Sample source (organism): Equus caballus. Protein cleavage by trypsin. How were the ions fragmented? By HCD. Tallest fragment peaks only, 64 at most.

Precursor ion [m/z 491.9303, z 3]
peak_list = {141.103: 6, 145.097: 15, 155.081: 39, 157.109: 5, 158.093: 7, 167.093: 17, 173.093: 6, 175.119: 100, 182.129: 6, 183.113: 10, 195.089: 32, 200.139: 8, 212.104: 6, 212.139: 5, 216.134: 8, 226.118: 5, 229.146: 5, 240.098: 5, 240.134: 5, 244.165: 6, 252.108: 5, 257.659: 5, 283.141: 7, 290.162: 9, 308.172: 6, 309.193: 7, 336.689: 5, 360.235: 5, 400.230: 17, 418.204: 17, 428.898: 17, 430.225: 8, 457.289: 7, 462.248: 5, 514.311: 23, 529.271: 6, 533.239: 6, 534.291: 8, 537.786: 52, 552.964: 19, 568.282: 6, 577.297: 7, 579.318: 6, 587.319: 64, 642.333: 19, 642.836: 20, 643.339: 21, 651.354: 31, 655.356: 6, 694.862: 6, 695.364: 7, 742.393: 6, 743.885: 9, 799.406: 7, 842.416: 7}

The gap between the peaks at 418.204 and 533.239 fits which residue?
The separation is 115.035, consistent with aspartate (D) at residue mass 115.027.

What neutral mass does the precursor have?
1472.769 Da. Working: subtract the proton mass 1.00728 from the m/z, then multiply by 3.

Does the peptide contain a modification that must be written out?
No reportable modification.

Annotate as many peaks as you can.
y(1)	175.12
y(3)	418.20
y(4)	533.24
y(7)^2	430.23
y(9)^2	537.79
y(10)^2	587.32
y(11)^2	651.35
b(2)	173.09
b(6)^2	308.17
b(7)^2	336.69
y(1)-H2O	157.11
y(1)-NH3	158.09
y(7)-NH3	842.42
y(9)-NH3^2	529.27
y(11)-H2O^2	642.33
y(11)-NH3^2	642.84
b(2)-H2O	155.08
b(3)-H2O	283.14
b(11)-NH3^2	577.30
a(2)	145.10
internal-SK	216.13
y(11)-NH3^2 M+1	643.34

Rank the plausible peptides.
ATQVSKGIRDNER
Est. probability: 0.99

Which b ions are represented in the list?
b2, b6 and b7.

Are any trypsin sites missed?
Yes; the enzyme missed 2, after K6 and R9.